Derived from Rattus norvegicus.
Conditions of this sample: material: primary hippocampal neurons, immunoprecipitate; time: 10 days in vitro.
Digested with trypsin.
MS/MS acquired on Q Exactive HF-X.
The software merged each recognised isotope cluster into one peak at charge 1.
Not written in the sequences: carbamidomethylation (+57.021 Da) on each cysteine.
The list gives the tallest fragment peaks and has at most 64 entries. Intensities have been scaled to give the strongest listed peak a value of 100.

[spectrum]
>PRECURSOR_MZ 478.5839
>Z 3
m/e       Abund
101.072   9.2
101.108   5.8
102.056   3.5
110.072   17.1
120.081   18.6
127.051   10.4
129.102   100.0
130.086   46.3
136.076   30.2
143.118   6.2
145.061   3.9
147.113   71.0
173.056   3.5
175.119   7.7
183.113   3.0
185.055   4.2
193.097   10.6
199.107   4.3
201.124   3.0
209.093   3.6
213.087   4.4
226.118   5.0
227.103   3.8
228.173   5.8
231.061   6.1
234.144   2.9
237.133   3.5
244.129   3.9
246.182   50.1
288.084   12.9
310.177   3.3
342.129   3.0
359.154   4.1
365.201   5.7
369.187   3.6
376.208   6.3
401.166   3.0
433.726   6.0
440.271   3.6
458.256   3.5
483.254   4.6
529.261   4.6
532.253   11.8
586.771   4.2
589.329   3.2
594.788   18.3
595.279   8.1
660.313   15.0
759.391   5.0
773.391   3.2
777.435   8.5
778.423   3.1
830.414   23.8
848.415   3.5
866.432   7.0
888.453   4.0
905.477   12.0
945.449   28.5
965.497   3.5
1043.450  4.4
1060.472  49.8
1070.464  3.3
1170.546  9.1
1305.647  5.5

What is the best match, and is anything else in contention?
1. KDDGLQYRPDVK (near certain)

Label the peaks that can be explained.
ion	m/z
immonium Q	101.072
a1	101.108
y1-H2O	129.102
y1-NH3	130.086
immonium Y	136.076
y1	147.113
b2-H2O	226.118
b2-NH3	227.103
y2-H2O	228.173
b2	244.129
y2	246.182
int(DDG)	288.084
b3-NH3	342.129
b3	359.154
int(RPD)	369.187
int(DDGL)	401.166
y4	458.256
b5	529.261
int(YRPD)	532.253
b10(2+)	594.788
y6	777.435
y7-NH3	888.453
y7	905.477
b10-H2O	1170.546
y11	1305.647

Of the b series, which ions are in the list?
b2, b3, b5 and b10.

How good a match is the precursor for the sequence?
The error is -0.8 ppm, given a calculated m/z of 478.5843.